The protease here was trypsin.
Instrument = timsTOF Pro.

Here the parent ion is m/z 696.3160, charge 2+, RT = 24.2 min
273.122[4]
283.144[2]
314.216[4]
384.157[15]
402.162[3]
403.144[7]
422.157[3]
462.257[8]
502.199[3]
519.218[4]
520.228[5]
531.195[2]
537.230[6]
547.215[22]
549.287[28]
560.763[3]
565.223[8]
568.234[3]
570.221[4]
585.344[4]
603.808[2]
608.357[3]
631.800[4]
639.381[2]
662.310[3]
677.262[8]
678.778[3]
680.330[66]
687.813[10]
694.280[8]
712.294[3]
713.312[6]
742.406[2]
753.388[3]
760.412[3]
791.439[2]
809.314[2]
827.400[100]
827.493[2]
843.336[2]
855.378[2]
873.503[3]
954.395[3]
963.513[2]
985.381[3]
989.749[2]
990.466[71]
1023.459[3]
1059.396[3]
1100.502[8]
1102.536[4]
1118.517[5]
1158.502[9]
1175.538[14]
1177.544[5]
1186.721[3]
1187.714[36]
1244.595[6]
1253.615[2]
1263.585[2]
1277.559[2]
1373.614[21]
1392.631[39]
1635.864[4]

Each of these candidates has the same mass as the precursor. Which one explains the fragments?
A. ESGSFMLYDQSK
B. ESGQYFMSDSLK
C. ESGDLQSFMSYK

Best fit: B
b and y ions matched to peaks: 4 for A, 12 for B and 3 for C.

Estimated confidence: 0.99
Explained peaks:
273.122  SGQ internal
384.157  b4-H2O
402.162  b4
462.257  y4
537.230  a5
547.215  b5-H2O
549.287  y5
565.223  b5
631.800  y11^2+
662.310  y6-H2O
680.330  y6
694.280  b6-H2O
712.294  b6
827.400  y7
843.336  b7
990.466  y8
1100.502  y9-H2O
1118.517  y9
1158.502  y10-NH3
1175.538  y10